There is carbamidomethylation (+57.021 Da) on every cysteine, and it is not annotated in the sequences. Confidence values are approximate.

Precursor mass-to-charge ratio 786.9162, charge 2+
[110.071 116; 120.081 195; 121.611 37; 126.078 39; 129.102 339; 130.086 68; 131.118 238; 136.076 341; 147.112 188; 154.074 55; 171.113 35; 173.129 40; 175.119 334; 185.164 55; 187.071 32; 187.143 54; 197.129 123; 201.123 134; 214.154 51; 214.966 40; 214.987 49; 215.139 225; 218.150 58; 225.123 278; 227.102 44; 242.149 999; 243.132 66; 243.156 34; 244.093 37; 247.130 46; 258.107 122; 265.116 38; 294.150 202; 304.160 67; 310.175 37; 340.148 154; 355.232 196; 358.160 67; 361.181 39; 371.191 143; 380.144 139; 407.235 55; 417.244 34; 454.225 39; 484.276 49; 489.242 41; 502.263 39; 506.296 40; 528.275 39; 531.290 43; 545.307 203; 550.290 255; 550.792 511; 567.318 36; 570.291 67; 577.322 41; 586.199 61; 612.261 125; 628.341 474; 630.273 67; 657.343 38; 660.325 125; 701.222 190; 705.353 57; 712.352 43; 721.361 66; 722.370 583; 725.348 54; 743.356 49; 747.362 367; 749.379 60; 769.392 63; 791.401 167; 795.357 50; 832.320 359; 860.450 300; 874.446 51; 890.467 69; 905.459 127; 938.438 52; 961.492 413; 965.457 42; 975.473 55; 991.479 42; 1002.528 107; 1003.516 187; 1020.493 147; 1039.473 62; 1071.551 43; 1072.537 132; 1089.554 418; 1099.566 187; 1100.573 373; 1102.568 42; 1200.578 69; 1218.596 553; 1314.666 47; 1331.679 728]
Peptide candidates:
- IQLEQTLSDQIER - confident
Theoretical neutral mass: 1571.8155 Da
Explained intensity: 40%
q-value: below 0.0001
Observed mass: 1571.818 Da
Fragment annotation:
  175.119 y(1) +R
  304.160 y(2) +E
  417.244 y(3) +I
  545.307 y(4) +Q
  660.325 y(5) +D
  747.362 y(6) +S
  860.450 y(7) +L
  961.492 y(8) +T
  1089.554 y(9) +Q
  1218.596 y(10) +E
  1331.679 y(11) +L
  242.149 b(2) +IQ
  355.232 b(3) +L
  484.276 b(4) +E
  528.275 y(4)-NH3
  1071.551 y(9)-H2O
  1072.537 y(9)-NH3
  1200.578 y(10)-H2O
  1314.666 y(11)-NH3
  657.343 y(11)-H2O++
  721.361 y(12)-H2O++
  225.123 b(2)-NH3
  214.154 a(2)
  371.191 internal-QLE
Probable co-eluting peptide: EIDLPPGVTASTVDR (2+), giving b(2) 243.132, b(3) 358.160, b(7) 722.370, y(7) 749.379, y(11) 1099.566

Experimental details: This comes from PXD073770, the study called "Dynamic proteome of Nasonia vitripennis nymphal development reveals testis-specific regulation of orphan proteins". The sample was sourced from Nasonia vitripennis. The sample was digested using trypsin. Spectra from Q Exactive HF.